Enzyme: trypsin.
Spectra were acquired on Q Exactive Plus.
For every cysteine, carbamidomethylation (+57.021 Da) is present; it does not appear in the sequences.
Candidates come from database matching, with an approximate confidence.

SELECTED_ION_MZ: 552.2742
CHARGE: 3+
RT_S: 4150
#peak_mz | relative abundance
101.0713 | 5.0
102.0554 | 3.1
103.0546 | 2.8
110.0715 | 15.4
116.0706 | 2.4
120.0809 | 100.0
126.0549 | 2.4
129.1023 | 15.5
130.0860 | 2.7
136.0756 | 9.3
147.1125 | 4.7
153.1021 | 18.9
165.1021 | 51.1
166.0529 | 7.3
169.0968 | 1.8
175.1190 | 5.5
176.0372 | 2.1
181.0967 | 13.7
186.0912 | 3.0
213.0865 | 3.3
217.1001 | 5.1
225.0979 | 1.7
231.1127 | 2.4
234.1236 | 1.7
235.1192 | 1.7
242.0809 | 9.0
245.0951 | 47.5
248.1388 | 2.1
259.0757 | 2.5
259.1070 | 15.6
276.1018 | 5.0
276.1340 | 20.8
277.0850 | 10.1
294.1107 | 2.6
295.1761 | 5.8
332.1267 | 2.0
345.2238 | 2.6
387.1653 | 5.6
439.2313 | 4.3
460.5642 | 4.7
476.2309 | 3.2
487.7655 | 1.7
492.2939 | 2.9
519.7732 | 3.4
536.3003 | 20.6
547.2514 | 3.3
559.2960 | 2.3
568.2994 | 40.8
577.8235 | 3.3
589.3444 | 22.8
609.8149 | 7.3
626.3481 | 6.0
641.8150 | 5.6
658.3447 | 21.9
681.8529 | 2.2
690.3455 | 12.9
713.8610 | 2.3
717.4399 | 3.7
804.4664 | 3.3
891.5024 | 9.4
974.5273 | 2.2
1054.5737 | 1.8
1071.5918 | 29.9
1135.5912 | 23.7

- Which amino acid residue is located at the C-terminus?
  Arginine, R.

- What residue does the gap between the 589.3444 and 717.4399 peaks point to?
  Subtraction gives 128.0955, which matches the residue mass of lysine (K) (128.0950).

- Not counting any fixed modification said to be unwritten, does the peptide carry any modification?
  Yes, the peptide is modified: oxidation on M4 and oxidation on M6.

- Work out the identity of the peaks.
  Q immonium at 101.0713, F immonium at 120.0809, y(1) at 175.1190, int(PM[Oxidation]-28) at 217.1001, int(PM[Oxidation]) at 245.0951, a(2) at 248.1388, b(2)-17 at 259.1070, b(2) at 276.1340, y(5)^2+ at 295.1761, int(PM[Oxidation]S) at 332.1267, y(3) at 345.2238, y(12)^3+ at 460.5642, y(4) at 492.2939, y(9)^2+ at 519.7732, y(10)-64^2+ at 536.3003, int(PM[Oxidation]SSK) at 547.2514, y(10)-18^2+ at 559.2960, y(10)^2+ at 568.2994, y(5) at 589.3444, y(11)-64^2+ at 609.8149, y(11)^2+ at 641.8150, y(12)-64^2+ at 658.3447, y(12)^2+ at 690.3455, y(6) at 717.4399, y(7) at 804.4664, y(8) at 891.5024, y(10)-64 at 1071.5918, y(10) at 1135.5912

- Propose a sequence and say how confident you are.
  FQPM[Oxidation]PM[Oxidation]SSKPFGIR
Reliability: confident, 99%
Other candidates: nothing close